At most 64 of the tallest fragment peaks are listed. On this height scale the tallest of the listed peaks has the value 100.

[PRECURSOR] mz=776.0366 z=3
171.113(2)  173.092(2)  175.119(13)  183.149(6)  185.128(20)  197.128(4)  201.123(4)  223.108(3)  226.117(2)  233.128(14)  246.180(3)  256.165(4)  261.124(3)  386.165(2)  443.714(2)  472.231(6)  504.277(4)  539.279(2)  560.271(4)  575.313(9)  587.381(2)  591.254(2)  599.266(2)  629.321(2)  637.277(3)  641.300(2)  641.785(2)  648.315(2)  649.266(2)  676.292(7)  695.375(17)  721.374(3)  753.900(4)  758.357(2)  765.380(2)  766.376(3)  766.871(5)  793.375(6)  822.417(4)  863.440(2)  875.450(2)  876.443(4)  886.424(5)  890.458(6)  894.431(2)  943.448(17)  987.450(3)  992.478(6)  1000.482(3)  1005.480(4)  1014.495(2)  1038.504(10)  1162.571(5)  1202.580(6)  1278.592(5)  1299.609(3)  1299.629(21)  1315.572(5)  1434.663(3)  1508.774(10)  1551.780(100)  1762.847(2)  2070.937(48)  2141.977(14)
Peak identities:
175.12  y_1
185.13  b_2
256.17  b_3
504.28  y_4
575.31  y_5
637.28  int(PC(cam)ELH)
890.46  y_8
987.45  y_17^2+
1005.48  y_9
1434.66  y_13
2070.94  y_18
2141.98  y_19
Suggested sequence: ALAPC(cam)ELHGVSE(cam)DDSIASIER
ID confidence: 0.70
Not ruled out: anything else (0.30)

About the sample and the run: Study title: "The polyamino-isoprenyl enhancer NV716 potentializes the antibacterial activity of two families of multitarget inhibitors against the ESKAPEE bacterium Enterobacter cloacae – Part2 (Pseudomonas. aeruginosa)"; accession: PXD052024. The origin of the sample is Pseudomonas aeruginosa BWHPSA046. Sample conditions: strain: PAO1; material: total cell lysate; extract: streptavidin enrichment of desthiobiotin-clicked proteins. Protease used: trypsin. Mass spectrometer used: Q Exactive Plus. The peak lists were processed by MaxQuant, which moves fragments of known charge to their 1+ m/z.